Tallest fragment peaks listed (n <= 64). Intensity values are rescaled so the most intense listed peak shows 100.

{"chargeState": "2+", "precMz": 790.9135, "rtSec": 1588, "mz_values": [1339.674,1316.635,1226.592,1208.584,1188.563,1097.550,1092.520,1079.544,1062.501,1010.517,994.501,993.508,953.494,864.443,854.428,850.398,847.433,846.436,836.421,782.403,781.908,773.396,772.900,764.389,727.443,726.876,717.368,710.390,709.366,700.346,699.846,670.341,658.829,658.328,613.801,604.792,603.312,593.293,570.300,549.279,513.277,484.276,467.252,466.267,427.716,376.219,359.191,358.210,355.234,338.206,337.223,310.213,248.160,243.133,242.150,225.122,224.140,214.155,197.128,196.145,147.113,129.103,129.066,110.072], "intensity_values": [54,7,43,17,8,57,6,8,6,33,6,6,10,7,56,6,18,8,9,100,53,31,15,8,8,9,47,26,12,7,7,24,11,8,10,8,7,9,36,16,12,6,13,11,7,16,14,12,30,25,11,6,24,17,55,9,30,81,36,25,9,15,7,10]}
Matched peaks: 110.072 imm. H, 129.103 y1-H2O, 147.113 y1, 214.155 a2, 224.140 b2-H2O, 225.122 b2-NH3, 242.150 b2, 243.133 internal-LE, 248.160 y2, 337.223 b3-H2O, 338.206 b3-NH3, 355.234 b3, 358.210 y3-H2O, 359.191 y3-NH3, 376.219 y3, 427.716 y7++, 466.267 b4-H2O, 467.252 b4-NH3, 484.276 b4, 513.277 y4, 549.279 y10++, 570.300 y5, 603.312 b11++, 604.792 y11-H2O++, 613.801 y11++, 658.328 b12-H2O++, 658.829 b12-NH3++, 670.341 y12++, 700.346 y6-NH3, 717.368 y6, 726.876 y13++, 781.908 precursor-H2O++, 782.403 precursor-NH3++, 836.421 y7-H2O, 847.433 b8-NH3, 854.428 y7, 953.494 y8, 993.508 b9-H2O, 994.501 b9-NH3, 1010.517 y9, 1079.544 y10-H2O, 1097.550 y10, 1208.584 y11-H2O, 1226.592 y11, 1316.635 b12-NH3, 1339.674 y12
Proposed sequence: QLLESGVHFGHQTK
Reliability: confident
Chemical formula: C70H109N21O21
Calculated monoisotopic mass: 1579.8107 Da
Species: Frankia alni
Neutral mass: 1579.812 Da
Order taken from the database: none

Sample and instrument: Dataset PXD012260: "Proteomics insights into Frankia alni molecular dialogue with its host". The sample material stems from Frankia alni ACN14a. Proteins briefly run into SDS-PAGE, excised as a single band, trypsin-digested; peptides analysed by nanoLC-MS/MS on a Q Exactive HF. For digestion, trypsin was used.